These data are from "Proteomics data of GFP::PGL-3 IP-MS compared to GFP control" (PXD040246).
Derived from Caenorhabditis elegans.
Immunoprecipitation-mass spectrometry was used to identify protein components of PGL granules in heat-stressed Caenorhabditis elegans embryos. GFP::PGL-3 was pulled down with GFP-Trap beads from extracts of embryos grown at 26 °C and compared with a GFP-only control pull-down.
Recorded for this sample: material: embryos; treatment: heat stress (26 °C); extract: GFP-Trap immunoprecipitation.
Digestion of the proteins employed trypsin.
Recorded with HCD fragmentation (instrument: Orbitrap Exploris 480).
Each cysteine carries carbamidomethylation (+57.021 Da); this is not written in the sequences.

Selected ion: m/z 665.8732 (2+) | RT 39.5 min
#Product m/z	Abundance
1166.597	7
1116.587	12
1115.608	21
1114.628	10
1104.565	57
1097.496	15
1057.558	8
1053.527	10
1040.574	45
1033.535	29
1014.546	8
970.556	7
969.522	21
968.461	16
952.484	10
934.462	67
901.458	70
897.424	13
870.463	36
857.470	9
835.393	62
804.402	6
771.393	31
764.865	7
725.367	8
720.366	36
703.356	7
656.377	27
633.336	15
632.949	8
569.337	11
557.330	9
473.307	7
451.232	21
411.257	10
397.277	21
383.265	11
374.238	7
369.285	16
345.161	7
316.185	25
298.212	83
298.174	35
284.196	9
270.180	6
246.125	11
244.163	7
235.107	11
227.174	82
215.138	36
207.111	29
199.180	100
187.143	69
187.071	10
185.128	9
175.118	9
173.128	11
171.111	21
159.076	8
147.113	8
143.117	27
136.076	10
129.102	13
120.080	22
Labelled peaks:
y1 +R: 175.118
y5: 633.336
y6 +S: 720.366
y7 +D: 835.393
y8 +V: 934.462
y9 +V: 1033.535
y10 +A: 1104.565
b2 +LI: 227.174
b3 +A: 298.212
b4 +V: 397.277
y5-CH4SO: 569.337
y7-CH4SO: 771.393
y8-CH4SO: 870.463
y10-CH4SO: 1040.574
a2: 199.180
a4: 369.285
internal AVV: 270.180
internal IAV: 284.196
internal IAVV: 383.265
Candidate peptides:
* LIAVVDSPM(ox)ITR - very high, 99%
Mods: oxidation on M9
Molecular formula: C58H103N15O18S
Precursor mass error: -0.6 ppm
Intensity explained: 50%
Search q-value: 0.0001
Neutral mass: 1329.732 Da
Order not shown by the fragments: P8-T11